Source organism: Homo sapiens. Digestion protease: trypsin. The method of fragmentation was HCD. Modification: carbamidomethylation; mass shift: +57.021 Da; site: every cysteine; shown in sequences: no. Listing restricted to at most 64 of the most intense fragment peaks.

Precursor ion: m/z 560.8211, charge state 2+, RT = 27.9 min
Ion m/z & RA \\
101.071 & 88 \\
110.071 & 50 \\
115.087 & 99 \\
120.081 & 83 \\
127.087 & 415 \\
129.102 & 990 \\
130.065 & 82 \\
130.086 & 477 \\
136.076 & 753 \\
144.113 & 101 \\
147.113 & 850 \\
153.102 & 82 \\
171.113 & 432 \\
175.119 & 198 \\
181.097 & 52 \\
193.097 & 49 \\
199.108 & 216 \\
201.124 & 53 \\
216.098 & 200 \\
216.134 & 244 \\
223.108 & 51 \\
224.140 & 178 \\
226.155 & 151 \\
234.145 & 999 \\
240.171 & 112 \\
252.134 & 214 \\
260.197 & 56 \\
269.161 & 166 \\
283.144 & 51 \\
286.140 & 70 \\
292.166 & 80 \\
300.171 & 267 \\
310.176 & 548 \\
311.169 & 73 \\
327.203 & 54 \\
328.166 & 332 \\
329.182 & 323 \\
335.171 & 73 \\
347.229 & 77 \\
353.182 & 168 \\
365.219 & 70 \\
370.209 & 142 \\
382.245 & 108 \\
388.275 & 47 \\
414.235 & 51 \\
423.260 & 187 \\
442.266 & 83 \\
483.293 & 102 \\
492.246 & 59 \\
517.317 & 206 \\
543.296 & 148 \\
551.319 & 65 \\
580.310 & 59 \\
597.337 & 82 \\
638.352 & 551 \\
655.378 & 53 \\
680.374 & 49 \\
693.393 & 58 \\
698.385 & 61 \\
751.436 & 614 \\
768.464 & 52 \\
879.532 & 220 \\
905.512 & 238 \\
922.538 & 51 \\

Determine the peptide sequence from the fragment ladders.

The precursor at m/z 560.8211, charge 2+, has a neutral mass of 1119.628 Da.

y series, C-terminal end first, starting from the mass of water plus a proton (19.018):
y1 147.113: +128.095 = K
y2 310.176: +163.063 = Y
y3 423.260: +113.084 = L/I
y4 551.319: +128.059 = Q
y5 638.352: +87.033 = S
y6 751.436: +113.084 = L/I
y7 879.532: +128.096 = K
End of the y ladder to MH+: 241.10 = an unassigned stretch

b series read N-terminus first; origin at a proton (1.007):
b? 370.209: +369.202 = an unassigned stretch
b? 483.293: +113.084 = L/I
b? 698.385: +215.092 = a gap consistent with N + T, or Q + S
Subtract the last b ion from the whole peptide (MH+, less water): 404.24 = an unassigned stretch

Partial sequence: {241.10}KLSQLYK. Each L may be isoleucine.

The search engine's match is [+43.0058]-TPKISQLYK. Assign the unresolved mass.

241.10 = [+43.0058]-TP (calculated 241.106)
The peptide's calculated mass is 1119.629 Da.

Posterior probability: 0.99
What each peak is: 101.07: immonium Q, 129.10: y1-H2O, 130.09: y1-NH3, 136.08: immonium Y, 147.11: y1, 292.17: y2-H2O, 310.18: y2, 311.17: y5-NH3++, 329.18: internal ISQ, 353.18: b3-NH3, 370.21: b3, 423.26: y3, 442.27: internal ISQL, 483.29: b4, 492.25: internal SQLY, 551.32: y4, 638.35: y5, 680.37: b6-H2O, 698.39: b6, 751.44: y6, 879.53: y7